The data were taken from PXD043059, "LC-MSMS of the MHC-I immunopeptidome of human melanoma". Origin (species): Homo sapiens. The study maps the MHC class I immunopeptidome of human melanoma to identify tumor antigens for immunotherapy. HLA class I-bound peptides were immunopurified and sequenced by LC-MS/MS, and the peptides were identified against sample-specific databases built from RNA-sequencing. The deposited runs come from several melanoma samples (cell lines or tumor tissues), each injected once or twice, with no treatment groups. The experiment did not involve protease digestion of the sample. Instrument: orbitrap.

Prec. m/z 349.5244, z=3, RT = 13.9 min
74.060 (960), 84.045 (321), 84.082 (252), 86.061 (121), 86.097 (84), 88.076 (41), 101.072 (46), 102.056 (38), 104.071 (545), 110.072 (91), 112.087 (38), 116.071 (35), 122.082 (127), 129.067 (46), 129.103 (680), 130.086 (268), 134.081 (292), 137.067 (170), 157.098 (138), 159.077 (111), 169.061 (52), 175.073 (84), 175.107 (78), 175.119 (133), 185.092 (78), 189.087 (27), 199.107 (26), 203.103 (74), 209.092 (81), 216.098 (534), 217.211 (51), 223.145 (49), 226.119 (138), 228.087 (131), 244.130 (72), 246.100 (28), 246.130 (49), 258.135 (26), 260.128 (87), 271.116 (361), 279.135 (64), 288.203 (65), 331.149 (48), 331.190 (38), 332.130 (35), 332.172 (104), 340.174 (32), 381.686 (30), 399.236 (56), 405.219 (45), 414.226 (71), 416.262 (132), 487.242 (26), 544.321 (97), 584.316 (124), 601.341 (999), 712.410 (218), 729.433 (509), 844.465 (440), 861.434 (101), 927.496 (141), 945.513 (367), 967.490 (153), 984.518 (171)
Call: TTDKGQQLR
Match probability: 99%
Mods: none
Calculated monoisotopic mass: 1045.5516 Da
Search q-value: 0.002
Neutral mass: 1045.551 Da
Residues the ladder does not order: none
Fragment annotation:
74.06 a1
84.05 imm(Q-NH3)
84.08 imm(K-NH3)
86.10 imm(L/I)
101.07 imm(Q)
112.09 imm(R-NH3)
175.11 a2
175.12 y1
185.09 b2-H2O
203.10 b2
244.13 internal DK
288.20 y2
399.24 y3-NH3
414.23 y7-NH3^2
416.26 y3
544.32 y4
584.32 y5-NH3
601.34 y5
712.41 y6-NH3
729.43 y6
844.47 y7
927.50 y8-H2O
945.51 y8